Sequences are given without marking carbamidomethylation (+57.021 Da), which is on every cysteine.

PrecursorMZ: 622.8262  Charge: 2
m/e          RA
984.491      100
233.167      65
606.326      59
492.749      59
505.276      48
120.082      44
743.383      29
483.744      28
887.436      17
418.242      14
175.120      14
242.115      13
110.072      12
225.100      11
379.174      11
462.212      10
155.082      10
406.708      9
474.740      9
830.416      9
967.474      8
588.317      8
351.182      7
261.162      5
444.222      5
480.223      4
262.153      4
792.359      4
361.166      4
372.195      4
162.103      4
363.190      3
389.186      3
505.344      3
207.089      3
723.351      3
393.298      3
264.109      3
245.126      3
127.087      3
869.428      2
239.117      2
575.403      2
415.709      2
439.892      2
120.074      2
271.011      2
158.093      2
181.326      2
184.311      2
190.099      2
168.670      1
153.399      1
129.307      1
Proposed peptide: FIPGSHTSGVSR
Certainty: very strong, 99%
Modified residues: none
Elemental formula: C54H85N17O17
Calculated mass: 1243.6309 Da
Matched intensity: 90%
Bonds covered: 9 of 11
Neutral mass: 1243.638 Da
Peak annotations: H immonium (110.072); F immonium (120.082); int. PG-CO (127.087); int. PG (155.082); y1-NH3 (158.093); y1 (175.120); int. SH-H2O (207.089); int. SH (225.100); a2 (233.167); int. HT (239.117); int. PGS (242.115); y2-NH3 (245.126); b2 (261.162); y2 (262.153); y7-H2O++ (363.190); y7++ (372.195); int. PGSH (379.174); y8-H2O++ (406.708); y8++ (415.709); y4 (418.242); y9++ (444.222); int. PGSHT (480.223); y10-H2O++ (483.744); y10++ (492.749); y5 (505.276); y6-H2O (588.317); y6 (606.326); y7 (743.383); y8 (830.416); y9-H2O (869.428); y9 (887.436); y10-NH3 (967.474); y10 (984.491)

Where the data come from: Organism: Homo sapiens. How were the ions fragmented? By HCD.